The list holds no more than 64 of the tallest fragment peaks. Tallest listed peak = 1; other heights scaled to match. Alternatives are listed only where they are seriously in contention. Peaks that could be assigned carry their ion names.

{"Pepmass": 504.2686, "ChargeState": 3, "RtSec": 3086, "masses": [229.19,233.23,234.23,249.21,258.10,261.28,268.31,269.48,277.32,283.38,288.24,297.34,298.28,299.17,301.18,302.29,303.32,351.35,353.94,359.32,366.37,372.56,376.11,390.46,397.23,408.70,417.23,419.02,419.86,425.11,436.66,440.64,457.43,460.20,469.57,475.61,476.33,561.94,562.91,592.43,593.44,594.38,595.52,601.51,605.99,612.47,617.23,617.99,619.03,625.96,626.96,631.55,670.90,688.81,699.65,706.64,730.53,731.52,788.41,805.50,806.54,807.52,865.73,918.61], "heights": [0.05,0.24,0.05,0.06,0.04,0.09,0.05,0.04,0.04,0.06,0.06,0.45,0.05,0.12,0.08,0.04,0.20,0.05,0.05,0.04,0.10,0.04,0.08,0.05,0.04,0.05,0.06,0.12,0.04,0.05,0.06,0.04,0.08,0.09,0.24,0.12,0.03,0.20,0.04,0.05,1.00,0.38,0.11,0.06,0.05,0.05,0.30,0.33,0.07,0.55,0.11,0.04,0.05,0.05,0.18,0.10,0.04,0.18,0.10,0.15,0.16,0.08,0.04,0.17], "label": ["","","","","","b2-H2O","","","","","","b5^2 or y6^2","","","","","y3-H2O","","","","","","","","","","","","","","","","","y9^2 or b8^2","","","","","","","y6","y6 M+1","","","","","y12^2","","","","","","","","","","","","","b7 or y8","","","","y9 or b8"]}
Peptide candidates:
1. YDRTGIVLSANSSK	85%
Molecular formula: C64H107N19O23
Theoretical neutral mass: 1509.7787 Da
Precursor mass error: +3.5 ppm
Cleavages seen: 2 of 13
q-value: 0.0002
From protein: GPN-loop GTPase (A0A8D1WH66)
Order not fixed by the main ion series: Y1-D2, R3-L8, S9-K14

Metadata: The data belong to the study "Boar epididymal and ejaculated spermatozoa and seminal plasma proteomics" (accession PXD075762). Sample species: Sus scrofa domesticus. Conditions of this sample: strain: Pietrain; material: epididymal spermatozoa; health: mature fertile; fraction: gel band 19; extract: SDS extraction, SDS-PAGE in-gel tryptic digest. Proteins were subjected to digestion with trypsin. Recorded with CID fragmentation (instrument: LTQ Orbitrap Velos). Expect fragment mass errors of up to 0.5 m/z.